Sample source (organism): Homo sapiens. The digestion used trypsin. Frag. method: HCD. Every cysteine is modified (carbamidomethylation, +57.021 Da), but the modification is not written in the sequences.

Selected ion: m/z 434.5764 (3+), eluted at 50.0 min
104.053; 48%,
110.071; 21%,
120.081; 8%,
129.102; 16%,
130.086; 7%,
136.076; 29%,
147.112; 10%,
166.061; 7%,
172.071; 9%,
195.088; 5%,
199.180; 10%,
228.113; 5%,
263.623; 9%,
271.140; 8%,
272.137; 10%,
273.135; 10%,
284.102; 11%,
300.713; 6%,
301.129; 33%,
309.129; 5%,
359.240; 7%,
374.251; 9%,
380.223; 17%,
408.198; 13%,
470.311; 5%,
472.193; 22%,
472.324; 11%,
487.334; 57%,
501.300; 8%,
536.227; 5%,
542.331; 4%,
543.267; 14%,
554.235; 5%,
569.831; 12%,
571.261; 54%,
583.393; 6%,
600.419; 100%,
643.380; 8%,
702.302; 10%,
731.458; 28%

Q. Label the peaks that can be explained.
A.
147.112	y1
374.251	y3
487.334	y4
600.419	y5
300.713	y5++
731.458	y6
501.300	y9++
569.831	y10++
380.223	y10+++
301.129	b2
472.193	b4
571.261	b5
702.302	b6
408.198	b7++
129.102	y1-H2O
130.086	y1-NH3
470.311	y4-NH3
583.393	y5-NH3
554.235	b5-NH3
273.135	a2
543.267	a5
172.071	internal GN
195.088	internal HG
271.140	internal GNV
309.129	internal HGN
104.053	immonium M
110.071	immonium H
136.076	immonium Y

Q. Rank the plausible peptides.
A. YHGNVMLLRAK 99%